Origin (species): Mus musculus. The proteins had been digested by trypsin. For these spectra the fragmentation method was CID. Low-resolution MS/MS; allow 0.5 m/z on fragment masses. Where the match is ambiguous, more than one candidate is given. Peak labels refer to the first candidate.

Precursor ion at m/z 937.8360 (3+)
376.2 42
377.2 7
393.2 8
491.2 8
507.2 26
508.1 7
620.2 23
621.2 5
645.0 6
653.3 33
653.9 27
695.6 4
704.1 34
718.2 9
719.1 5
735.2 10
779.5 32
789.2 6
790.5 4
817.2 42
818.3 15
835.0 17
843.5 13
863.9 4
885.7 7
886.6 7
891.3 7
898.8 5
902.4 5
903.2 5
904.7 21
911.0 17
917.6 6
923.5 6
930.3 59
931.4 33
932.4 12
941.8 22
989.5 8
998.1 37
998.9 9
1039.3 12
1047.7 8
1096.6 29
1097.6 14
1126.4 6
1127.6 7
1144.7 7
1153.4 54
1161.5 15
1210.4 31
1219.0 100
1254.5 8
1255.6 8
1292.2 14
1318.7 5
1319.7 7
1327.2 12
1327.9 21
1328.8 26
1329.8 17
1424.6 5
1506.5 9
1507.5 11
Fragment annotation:
mz,ion
376.2,y1
491.2,y2
620.2,y3
735.2,y4
891.3,y5
653.3,y7^2
704.1,y8^2
779.5,y9^2
843.5,y10^2
941.8,y12^2
998.1,y13^2
1047.7,y14^2
1153.4,y16^2
1210.4,y17^2
393.2,b1
507.2,b2
718.2,b4
817.2,b5
930.3,b6
1254.5,b9
1506.5,b11
1039.3,b14^2
1096.6,b15^2
1161.5,b16^2
1219.0,b17^2
902.4,a6
377.2,y1+i
508.1,b2+i
621.2,y3+i
719.1,b4+i
818.3,b5+i
931.4,b6+i
1507.5,b11+i
Top candidate: [TMT6plex]-YNPNVLPVQC[Trioxidation]TGK[TMT6plex]RDEDK[TMT6plex]
Confidence in the match: 90%
Molecular formula: C112[13C]12H202N29[15N]3O39S | Matched intensity: 70% | Bonds covered: 14 of 17 | Protein's organism: Mus musculus | Observed mass: 2810.486 Da